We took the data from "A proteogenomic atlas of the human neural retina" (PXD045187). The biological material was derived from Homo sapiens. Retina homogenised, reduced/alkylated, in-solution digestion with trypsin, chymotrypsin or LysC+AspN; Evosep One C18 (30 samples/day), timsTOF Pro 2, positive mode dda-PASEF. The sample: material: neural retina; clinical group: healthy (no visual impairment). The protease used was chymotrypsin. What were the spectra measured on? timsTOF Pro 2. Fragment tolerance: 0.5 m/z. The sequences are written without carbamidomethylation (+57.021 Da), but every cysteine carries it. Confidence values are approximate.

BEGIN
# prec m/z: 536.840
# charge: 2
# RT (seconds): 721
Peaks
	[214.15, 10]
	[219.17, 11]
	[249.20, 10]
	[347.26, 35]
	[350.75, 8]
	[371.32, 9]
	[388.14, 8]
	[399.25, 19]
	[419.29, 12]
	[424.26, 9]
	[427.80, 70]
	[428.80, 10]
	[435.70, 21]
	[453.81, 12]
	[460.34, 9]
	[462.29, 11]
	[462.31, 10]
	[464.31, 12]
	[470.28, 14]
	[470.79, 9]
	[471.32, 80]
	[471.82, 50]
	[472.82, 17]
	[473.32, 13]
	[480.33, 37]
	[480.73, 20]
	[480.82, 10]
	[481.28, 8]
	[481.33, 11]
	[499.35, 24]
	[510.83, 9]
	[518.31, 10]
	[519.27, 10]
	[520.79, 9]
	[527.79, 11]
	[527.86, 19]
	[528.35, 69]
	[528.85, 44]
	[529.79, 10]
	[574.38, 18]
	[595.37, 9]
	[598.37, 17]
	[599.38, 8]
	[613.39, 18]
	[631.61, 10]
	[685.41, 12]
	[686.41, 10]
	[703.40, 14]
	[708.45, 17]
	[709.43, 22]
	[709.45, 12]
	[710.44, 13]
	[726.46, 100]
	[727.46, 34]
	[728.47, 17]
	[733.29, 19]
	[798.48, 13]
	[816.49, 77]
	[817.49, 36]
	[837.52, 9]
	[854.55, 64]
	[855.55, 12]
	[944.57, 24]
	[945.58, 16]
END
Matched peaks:
mz,ion
219.17,y2+
347.26,y3+
427.80,b7++
460.34,y4+
471.32,b8++ or a4+
499.35,b4+
527.86,prec-H2O++
574.38,y5+
595.37,b5-H2O+
613.39,b5+
685.41,y6-H2O+
703.40,y6+
708.45,b6-H2O+
709.43,b6-NH3+
726.46,b6+
727.46,b6+ isotope
798.48,y7-H2O+
816.49,y7+
817.49,y7+ isotope
837.52,b7-NH3+
854.55,b7+
855.55,b7+ isotope
944.57,y8+
945.58,y8+ isotope
Interpretation: KKLENLKSL, 0.99
Modified residues: none
Chemical formula: C48H89N13O14
Calculated monoisotopic mass: 1071.6652 Da
Share of listed intensity explained: 54%
Protein: Acidic leucine-rich nuclear phosphoprotein 32 family member A (ANP32A, P39687)
Residues: 110-118
Protein's organism: Homo sapiens